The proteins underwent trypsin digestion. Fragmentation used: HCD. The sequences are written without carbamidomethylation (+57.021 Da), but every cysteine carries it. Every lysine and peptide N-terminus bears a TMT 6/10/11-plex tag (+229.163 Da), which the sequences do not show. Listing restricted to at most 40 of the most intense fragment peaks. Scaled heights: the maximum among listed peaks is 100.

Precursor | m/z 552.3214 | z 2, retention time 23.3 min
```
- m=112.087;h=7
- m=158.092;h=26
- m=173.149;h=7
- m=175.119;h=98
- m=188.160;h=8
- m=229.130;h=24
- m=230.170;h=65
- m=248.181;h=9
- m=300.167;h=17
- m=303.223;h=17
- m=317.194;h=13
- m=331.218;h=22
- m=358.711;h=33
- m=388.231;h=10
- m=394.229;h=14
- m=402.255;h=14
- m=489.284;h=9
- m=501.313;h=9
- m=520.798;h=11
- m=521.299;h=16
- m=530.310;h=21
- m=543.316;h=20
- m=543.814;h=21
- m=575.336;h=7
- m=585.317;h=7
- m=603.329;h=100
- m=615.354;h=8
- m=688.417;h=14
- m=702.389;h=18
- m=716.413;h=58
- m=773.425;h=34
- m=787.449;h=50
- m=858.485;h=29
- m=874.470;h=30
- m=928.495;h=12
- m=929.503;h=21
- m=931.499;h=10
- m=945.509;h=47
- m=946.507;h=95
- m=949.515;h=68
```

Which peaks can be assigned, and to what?
112.087 R-NH3 immonium, 158.092 y1-NH3, 175.119 y1, 229.130 y2-NH3, 230.170 cleaved tag, 300.167 y3-NH3, 303.223 a1, 317.194 y3, 331.218 b1, 388.231 y4, 402.255 b2, 489.284 b3, 501.313 y5, 543.316 prec-H2O^2, 543.814 prec-NH3^2, 575.336 a4, 585.317 b4-H2O, 603.329 b4, 615.354 y6, 688.417 a5, 702.389 y7, 716.413 b5, 773.425 y8, 787.449 b6, 858.485 b7

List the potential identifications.
TASNLAAAR
Certainty: 99%

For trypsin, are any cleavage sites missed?
There are none.

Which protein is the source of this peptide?
Protein polybromo-1 (Pbrm1, Q8BSQ9, Mus musculus), residues 301 to 309.

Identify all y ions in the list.
y1, y3, y4, y5, y6, y7 and y8.